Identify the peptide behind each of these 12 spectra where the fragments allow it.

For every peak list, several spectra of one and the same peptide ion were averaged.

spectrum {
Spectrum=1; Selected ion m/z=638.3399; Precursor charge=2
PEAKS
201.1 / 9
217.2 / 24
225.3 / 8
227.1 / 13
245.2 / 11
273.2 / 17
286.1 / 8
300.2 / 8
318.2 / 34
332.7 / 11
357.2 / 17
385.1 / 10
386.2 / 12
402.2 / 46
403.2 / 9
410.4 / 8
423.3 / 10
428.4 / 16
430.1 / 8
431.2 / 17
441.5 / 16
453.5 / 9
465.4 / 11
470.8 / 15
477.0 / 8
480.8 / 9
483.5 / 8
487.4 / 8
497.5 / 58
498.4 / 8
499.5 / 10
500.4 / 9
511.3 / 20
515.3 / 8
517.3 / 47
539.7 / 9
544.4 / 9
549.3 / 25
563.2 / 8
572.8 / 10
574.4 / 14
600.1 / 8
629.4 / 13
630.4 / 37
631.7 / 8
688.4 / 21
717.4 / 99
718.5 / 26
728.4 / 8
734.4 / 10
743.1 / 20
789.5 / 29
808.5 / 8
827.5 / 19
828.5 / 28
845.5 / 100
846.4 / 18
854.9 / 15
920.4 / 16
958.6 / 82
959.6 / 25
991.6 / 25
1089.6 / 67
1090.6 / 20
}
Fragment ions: 402.2 [y(3) +NIR]; 517.3 [y(4) +N[Deamidated]]; 630.4 [y(5) +L]; 717.4 [y(6) +S]; 845.5 [y(7) +Q]; 423.3 [y(7) 2+]; 958.6 [y(8) +L]; 1089.6 [y(9) +M]; 318.2 [b(3) +SVM]; 431.2 [b(4) +L]; 827.5 [y(7)-H2O]; 828.5 [y(7)-NH3]; 300.2 [b(3)-H2O]; 403.2 [y(3) M+1]; 718.5 [y(6) M+1]; 846.4 [y(7) M+1]; 959.6 [y(8) M+1]; 1090.6 [y(9) M+1]
Plausible peptides:
- SVMLQSLN[Deamidated]NIR: 0.75
- SVMLQSLNN[Deamidated]IR: 0.25

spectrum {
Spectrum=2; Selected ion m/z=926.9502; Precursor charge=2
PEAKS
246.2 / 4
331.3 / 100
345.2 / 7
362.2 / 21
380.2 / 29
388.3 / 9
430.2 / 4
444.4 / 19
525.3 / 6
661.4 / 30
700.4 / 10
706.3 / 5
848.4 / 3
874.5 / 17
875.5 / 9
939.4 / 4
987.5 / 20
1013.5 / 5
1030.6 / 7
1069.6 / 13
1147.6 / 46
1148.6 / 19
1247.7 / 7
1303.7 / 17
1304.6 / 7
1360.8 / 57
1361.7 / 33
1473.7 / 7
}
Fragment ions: 331.3 [y(3) +PSK]; 444.4 [y(4) +I]; 661.4 [y(6) +GC[Carbamidomethyl]]; 874.5 [y(8) +NV]; 987.5 [y(9) +L]; 1147.6 [y(10) +C[Carbamidomethyl]]; 1303.7 [y(12) +GV]; 1360.8 [y(13) +G]; 1473.7 [y(14) +L]; 380.2 [b(3) +YN[Deamidated]T]; 706.3 [b(7)]; 362.2 [b(3)-H2O]; 848.4 [b(8)-H2O]; 875.5 [y(8) M+1]; 1148.6 [y(10) M+1]; 1304.6 [y(12) M+1]; 1361.7 [y(13) M+1]
Plausible peptides:
- YN[Deamidated]TLGGVC[Carbamidomethyl]LNVGC[Carbamidomethyl]IPSK: 0.99
Chemical formula: C79H129N21O26S2

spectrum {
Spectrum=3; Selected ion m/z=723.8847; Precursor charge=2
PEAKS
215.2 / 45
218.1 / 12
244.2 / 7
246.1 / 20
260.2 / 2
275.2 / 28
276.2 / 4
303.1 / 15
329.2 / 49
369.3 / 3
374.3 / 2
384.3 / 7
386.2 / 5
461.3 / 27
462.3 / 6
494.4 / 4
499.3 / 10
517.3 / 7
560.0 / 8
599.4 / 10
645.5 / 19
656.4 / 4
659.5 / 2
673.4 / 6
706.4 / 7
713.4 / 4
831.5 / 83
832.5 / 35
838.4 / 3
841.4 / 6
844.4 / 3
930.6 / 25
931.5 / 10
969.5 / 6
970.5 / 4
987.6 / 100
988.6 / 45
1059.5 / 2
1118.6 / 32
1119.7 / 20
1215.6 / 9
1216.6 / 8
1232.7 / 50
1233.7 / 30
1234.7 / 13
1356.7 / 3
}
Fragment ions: 275.2 [y(2) +KK]; 461.3 [y(4) +AD]; 645.5 [y(6) +AI]; 831.5 [y(8) +GE]; 930.6 [y(9) +V]; 987.6 [y(10) +G]; 494.4 [y(10) 2+]; 1118.6 [y(11) +M]; 560.0 [y(11) 2+]; 1232.7 [y(12) +N]; 215.2 [b(2) +TL]; 329.2 [b(3) +N]; 517.3 [b(5) +MG]; 673.4 [b(7) +VG]; 1215.6 [y(12)-NH3]; 499.3 [b(5)-H2O]; 599.4 [b(6)-NH3]; 656.4 [b(7)-NH3]; 462.3 [y(4) M+1]; 832.5 [y(8) M+1]; 931.5 [y(9) M+1]; 988.6 [y(10) M+1]; 1119.7 [y(11) M+1]; 1216.6 [y(12)-NH3 M+1]; 1233.7 [y(12) M+1]
Plausible peptides:
- TLNMGVGEAIADKK: 0.99
Chemical formula: C61H107N17O21S

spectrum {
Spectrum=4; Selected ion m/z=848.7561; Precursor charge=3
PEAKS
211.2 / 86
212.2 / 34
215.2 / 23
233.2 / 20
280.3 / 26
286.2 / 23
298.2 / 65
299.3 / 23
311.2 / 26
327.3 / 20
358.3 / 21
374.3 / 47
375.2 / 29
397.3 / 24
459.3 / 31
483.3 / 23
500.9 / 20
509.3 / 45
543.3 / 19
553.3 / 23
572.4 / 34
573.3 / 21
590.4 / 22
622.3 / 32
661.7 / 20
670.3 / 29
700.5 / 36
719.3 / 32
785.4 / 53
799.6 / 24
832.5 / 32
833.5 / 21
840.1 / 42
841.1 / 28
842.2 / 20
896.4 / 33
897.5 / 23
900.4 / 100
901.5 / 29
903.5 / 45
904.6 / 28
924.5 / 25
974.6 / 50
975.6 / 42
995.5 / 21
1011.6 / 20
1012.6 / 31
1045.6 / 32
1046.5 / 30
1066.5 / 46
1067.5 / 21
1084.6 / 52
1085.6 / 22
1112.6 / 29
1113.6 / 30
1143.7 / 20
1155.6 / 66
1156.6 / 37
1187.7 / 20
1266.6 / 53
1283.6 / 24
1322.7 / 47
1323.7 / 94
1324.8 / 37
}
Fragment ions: 590.4 [y(5)]; 719.3 [y(6) +E]; 832.5 [y(7) +L]; 903.5 [y(8) +A]; 974.6 [y(9) +A]; 1045.6 [y(10) +A]; 1187.7 [y(12) +AA]; 572.4 [b(5)]; 311.2 [b(3)-H2O]; 924.5 [b(9)-H2O]; 833.5 [y(7) M+1]; 904.6 [y(8) M+1]
Plausible peptides:
- VTQQN[Deamidated]ASLVQESAAAAAALEEQASR: 0.90
Chemical formula: C104H174N32O42

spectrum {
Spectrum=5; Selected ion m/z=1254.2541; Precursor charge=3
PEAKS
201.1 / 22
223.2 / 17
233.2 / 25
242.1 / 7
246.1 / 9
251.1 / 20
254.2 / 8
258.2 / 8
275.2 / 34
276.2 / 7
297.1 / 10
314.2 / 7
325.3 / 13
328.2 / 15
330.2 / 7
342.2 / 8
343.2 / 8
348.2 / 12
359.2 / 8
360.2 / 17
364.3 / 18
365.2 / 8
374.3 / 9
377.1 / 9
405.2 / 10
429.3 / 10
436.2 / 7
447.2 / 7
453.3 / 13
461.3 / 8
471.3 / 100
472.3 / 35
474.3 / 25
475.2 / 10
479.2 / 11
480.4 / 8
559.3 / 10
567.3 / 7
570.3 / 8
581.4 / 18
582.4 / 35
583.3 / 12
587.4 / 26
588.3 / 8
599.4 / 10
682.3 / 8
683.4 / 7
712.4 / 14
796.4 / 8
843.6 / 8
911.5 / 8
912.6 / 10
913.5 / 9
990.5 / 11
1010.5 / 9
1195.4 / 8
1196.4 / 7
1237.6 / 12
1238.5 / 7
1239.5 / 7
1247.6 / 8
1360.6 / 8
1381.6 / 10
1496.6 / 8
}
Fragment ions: 275.2 [y(3) +GAK]; 374.3 [y(4) +V]; 471.3 [y(5) +P]; 599.4 [y(6) +Q]; 712.4 [y(7) +I]; 843.6 [y(8) +M]; 990.5 [y(9) +F]; 1247.6 [y(11) +QE]; 1360.6 [y(12) +I]; 251.1 [b(2) +YS]; 479.2 [b(4) +MP]; 201.1 [y(2)-NH3]; 258.2 [y(3)-NH3]; 453.3 [y(5)-H2O]; 581.4 [y(6)-H2O]; 582.4 [y(6)-NH3]; 233.2 [b(2)-H2O]; 461.3 [b(4)-H2O]; 223.2 [a(2)]; 472.3 [y(5) M+1]; 583.3 [y(6)-NH3 M+1]
Plausible peptides:
- YSMPVPMMN[Deamidated]IINGGEHADNNVDIQEFMIQPVGAK: 0.60
- YSMPVPMMNIIN[Deamidated]GGEHADNNVDIQEFMIQPVGAK: 0.20
- YSMPVPMMNIINGGEHADNN[Deamidated]VDIQEFMIQPVGAK: 0.05
- none of these: 0.15

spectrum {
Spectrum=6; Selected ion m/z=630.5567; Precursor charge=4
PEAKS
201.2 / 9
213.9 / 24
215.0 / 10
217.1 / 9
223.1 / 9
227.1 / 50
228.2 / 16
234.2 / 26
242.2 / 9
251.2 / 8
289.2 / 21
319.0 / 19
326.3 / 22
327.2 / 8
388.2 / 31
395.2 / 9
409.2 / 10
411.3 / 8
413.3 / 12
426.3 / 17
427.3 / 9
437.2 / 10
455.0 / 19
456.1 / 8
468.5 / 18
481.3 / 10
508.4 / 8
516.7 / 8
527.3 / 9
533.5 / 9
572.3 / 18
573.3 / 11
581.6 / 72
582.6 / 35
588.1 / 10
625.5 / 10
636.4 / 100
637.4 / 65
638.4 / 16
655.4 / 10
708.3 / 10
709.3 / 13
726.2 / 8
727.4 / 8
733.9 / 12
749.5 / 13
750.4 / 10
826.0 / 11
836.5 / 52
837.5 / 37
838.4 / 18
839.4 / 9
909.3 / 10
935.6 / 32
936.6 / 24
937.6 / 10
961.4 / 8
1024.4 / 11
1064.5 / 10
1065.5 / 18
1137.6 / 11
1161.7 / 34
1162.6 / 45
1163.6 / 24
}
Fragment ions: 289.2 [y(3) +GGR]; 426.3 [y(4) +H]; 213.9 [y(4) 2+]; 636.4 [y(6) +PL]; 319.0 [y(6) 2+]; 749.5 [y(7) +L]; 836.5 [y(8) +S]; 935.6 [y(9) +V]; 468.5 [y(9) 2+]; 1064.5 [y(10) +E]; 1161.7 [y(11) +P]; 581.6 [y(11) 2+]; 437.2 [y(12) 3+ +F]; 508.4 [y(14) 3+ +VN[Deamidated]]; 251.2 [b(2) +YS]; 481.3 [b(4) +DN[Deamidated]]; 726.2 [b(7) +GST]; 409.2 [y(4)-NH3]; 708.3 [b(7)-H2O]; 709.3 [b(7)-NH3]; 909.3 [b(9)-NH3]; 223.1 [a(2)]; 936.6 [y(9) M+1]
Plausible peptides:
- YSDN[Deamidated]GSTLSAVN[Deamidated]FPEVSLPLHGGR: 0.99
Chemical formula: C110H167N29O39

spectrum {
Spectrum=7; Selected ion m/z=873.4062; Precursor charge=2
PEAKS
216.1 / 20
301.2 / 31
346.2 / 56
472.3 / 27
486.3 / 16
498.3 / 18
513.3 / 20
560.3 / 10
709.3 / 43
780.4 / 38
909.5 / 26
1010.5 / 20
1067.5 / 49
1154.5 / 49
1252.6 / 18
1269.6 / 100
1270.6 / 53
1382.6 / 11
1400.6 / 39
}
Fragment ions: 709.3 [y(6)]; 780.4 [y(7) +A]; 909.5 [y(8) +E]; 1010.5 [y(9) +T]; 1067.5 [y(10) +G]; 1154.5 [y(11) +S]; 1269.6 [y(12) +N[Deamidated]]; 1400.6 [y(13) +M]; 346.2 [b(3) +VVF]; 1382.6 [y(13)-H2O]; 1252.6 [y(12)-NH3 or a(12)]; 1270.6 [y(12) M+1]
Plausible peptides:
- VVFMN[Deamidated]SGTEANETAFK: 0.99
Chemical formula: C76H116N18O27S

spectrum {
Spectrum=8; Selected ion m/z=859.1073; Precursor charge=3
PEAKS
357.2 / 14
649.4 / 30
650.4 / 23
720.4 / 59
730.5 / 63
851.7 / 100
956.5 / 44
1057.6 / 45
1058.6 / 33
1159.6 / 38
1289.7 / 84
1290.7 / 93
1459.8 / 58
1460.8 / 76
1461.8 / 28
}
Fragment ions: 649.4 [y(6)]; 720.4 [y(7) +A]; 956.5 [y(9) +VH]; 1057.6 [y(10) +T]; 1289.7 [y(12) +MT]; 1459.8 [y(14) +GL]; 730.5 [y(14) 2+]; 851.7 [y(16) 2+ +IE]; 1058.6 [y(10) M+1]
Plausible peptides:
- VINDN[Deamidated]FGIIEGLMTTVHATTATQK: 0.45
- VIN[Deamidated]DNFGIIEGLMTTVHATTATQK: 0.45

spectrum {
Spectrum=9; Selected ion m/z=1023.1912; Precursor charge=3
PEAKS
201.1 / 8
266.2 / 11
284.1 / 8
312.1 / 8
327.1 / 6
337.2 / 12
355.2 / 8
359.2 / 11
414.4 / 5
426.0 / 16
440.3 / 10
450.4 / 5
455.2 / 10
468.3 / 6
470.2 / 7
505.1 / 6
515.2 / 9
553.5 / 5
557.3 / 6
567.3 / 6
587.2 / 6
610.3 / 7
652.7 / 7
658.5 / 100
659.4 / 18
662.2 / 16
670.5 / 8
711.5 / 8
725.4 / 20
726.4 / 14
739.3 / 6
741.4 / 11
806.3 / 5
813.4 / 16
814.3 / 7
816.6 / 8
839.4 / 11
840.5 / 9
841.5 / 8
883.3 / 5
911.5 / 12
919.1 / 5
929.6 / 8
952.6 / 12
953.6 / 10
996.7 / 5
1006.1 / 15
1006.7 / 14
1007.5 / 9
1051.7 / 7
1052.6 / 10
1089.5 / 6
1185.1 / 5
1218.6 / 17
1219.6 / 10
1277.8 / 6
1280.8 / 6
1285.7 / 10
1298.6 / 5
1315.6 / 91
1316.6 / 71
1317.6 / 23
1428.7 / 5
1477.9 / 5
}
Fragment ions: 662.2 [y(6)]; 1218.6 [y(11)]; 1315.6 [y(12) +P]; 658.5 [y(12) 2+]; 1428.7 [y(13) +L]; 201.1 [b(2) +TV]; 929.6 [b(10)]; 1285.7 [b(14)]; 359.2 [y(3)-H2O]; 1298.6 [y(12)-NH3]; 284.1 [b(3)-H2O]; 355.2 [b(4)-H2O]; 557.3 [b(6)-H2O]; 911.5 [b(10)-H2O]; 741.4 [b(8)-H2O or b(16) 2+]; 1219.6 [y(11) M+1]; 1316.6 [y(12) M+1]
Plausible peptides:
- TVTAAMLAGLGDALPVSALPPDGTWPMGTTR: 0.90
Chemical formula: C135H219N35O42S2

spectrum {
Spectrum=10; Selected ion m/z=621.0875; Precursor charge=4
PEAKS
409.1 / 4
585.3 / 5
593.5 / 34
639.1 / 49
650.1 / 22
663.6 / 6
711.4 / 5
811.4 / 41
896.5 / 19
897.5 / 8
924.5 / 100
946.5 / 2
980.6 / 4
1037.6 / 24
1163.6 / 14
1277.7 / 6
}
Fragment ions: 1163.6 [y(11)]; 639.1 [y(12) 2+ +L]; 924.5 [b(8)]; 1037.6 [b(9) +I]; 896.5 [a(8)]; 811.4 [b(7) or b(15) 2+]
Plausible peptides:
- TLC[Carbamidomethyl]LHEGIIPALESSHALAHALK: 0.60
- none of these: 0.40

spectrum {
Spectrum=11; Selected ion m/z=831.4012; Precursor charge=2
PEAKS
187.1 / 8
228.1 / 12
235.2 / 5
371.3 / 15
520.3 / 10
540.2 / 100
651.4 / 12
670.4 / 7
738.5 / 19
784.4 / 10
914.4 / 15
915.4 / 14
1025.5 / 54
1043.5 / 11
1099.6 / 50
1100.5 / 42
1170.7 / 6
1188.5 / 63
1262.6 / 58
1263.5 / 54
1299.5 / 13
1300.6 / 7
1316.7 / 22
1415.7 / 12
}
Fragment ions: 540.2 [y(5)]; 784.4 [y(7) +N[Deamidated]E]; 915.4 [y(8) +M]; 1043.5 [y(9) +Q]; 1100.5 [y(10) +G]; 1263.5 [y(11) +Y]; 738.5 [y(13) 2+ +LV]; 187.1 [b(2) +VS]; 1316.7 [b(12)]; 651.4 [y(6)-H2O]; 1299.5 [b(12)-NH3]; 371.3 [a(4)]; 1300.6 [b(12)-NH3 M+1]
Plausible peptides:
- VSLVYGQMN[Deamidated]EPPGNR: 0.98
Chemical formula: C71H112N20O24S

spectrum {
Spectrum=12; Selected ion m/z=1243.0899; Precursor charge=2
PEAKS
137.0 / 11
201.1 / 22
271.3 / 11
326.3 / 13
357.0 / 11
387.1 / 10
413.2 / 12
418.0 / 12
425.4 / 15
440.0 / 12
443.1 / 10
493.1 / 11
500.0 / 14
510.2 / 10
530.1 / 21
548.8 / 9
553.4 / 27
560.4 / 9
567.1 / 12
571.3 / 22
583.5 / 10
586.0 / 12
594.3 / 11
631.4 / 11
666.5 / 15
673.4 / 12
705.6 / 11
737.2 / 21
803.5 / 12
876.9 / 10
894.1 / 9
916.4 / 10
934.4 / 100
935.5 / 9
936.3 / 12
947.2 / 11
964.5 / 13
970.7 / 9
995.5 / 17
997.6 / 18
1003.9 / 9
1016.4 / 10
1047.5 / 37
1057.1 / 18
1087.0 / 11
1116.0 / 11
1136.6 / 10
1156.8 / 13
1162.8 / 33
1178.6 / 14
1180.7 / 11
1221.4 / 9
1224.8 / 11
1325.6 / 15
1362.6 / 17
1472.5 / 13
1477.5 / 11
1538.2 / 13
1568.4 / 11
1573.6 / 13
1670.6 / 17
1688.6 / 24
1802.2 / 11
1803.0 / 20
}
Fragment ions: 934.4 [y(8)]; 1047.5 [y(9) +L]; 1325.6 [y(11) +YD]; 1472.5 [y(12) +M[Oxidation]]; 1573.6 [y(13) +T]; 1688.6 [y(14) +D]; 201.1 [b(2) +SI]; 571.3 [b(6)]; 916.4 [y(8)-H2O]; 553.4 [b(6)-H2O]; 666.5 [b(7)-H2O]; 995.5 [b(10)-H2O]; 935.5 [y(8) M+1]
Plausible peptides:
- SIVEAALLDTM[Oxidation]YDLPSMEDVEK: 0.99
Chemical formula: C107H173N23O40S2

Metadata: Material from Escherichia coli was analysed. Fragmented using HCD. Expect fragment mass errors of up to 0.5 m/z.